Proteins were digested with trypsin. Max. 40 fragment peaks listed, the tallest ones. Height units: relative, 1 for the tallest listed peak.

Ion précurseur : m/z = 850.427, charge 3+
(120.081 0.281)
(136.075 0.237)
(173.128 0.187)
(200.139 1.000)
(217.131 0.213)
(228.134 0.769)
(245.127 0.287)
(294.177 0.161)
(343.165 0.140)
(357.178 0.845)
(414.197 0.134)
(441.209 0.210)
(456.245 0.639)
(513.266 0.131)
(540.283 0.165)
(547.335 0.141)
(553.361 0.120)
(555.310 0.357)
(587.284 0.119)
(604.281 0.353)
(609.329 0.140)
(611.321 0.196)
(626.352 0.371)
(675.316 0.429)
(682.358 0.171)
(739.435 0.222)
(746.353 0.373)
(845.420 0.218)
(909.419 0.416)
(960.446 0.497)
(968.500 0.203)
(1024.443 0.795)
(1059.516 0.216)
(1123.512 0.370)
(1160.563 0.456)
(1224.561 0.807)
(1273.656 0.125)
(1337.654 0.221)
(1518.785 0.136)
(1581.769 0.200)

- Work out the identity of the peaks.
    294.177 y_2
  604.281 y_4
  675.316 y_5
  746.353 y_6
  909.419 y_7
  1024.443 y_8
  1123.512 y_9
  1224.561 y_10
  1337.654 y_11
  1581.769 y_13
  228.134 b_2
  357.178 b_3
  456.245 b_4
  555.310 b_5
  626.352 b_6
  739.435 b_7
  968.500 b_9
  540.283 y_4-CH4SO
  611.321 y_5-CH4SO
  682.358 y_6-CH4SO
  845.420 y_7-CH4SO
  960.446 y_8-CH4SO
  1059.516 y_9-CH4SO
  1160.563 y_10-CH4SO
  609.329 b_6-NH3
  200.139 a_2
  245.127 int. PF
  414.197 int. AIND
  120.081 imm. F
  136.075 imm. Y

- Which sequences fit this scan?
  - NIEVVAINDPFITVDYAAYM[+15.9949]FK, 99%

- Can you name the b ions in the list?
  b2, b3, b4, b5, b6, b7 and b9.